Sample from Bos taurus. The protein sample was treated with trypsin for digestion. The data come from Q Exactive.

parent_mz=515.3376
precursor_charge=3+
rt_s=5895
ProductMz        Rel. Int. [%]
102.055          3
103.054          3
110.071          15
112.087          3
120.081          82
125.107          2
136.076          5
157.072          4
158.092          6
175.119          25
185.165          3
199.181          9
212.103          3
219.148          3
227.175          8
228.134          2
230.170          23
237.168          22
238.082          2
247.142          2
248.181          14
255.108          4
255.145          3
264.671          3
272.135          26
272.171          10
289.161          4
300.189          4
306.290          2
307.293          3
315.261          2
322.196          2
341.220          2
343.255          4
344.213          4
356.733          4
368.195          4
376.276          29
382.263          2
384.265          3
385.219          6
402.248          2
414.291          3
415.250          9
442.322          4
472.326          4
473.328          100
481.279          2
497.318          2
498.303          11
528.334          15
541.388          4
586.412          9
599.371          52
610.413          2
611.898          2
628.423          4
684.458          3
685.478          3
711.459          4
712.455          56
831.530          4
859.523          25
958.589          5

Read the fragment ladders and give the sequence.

Precursor (3+) at m/z 515.3376: neutral mass 1542.991 Da.

The y ladder begins at 19.018 (water plus a proton) and is read from the C-terminus:
y1 376.276: +357.258 = K(+229.16)
y2 473.328: +97.052 = P
y3 586.412: +113.084 = L/I
y4 685.478: +99.066 = V
Beyond the last y ion, up to the whole peptide (MH+): 858.52 = a gap (residues unknown)

b series read N-terminus first; origin at a proton (1.007):
b1 344.213: +343.206 = N with the terminal +229.16
b2 415.250: +71.037 = A
b3 528.334: +113.084 = L/I
b4 599.371: +71.037 = A
b5 712.455: +113.084 = L/I
b6 859.523: +147.068 = F
b7 958.589: +99.066 = V
Last b -> MH+ - H2O (whole peptide): 567.40 = a gap (residues unknown)

Sequence matched: (tmt)-NALALFVLPK(tmt) (theoretical mass 1542.990 Da). These steps cannot tell L from I.

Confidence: near certain, 99%
Assigned peaks: 120.081: Imm-F; 219.148: internal FV-28; 230.170: cleaved tag; 237.168: y(2)^2+; 247.142: internal FV; 344.213: b(1); 376.276: y(1); 415.250: b(2); 473.328: y(2); 528.334: b(3); 586.412: y(3); 599.371: b(4); 684.458: a(5); 685.478: y(4); 712.455: b(5); 831.530: a(6); 859.523: b(6); 958.589: b(7)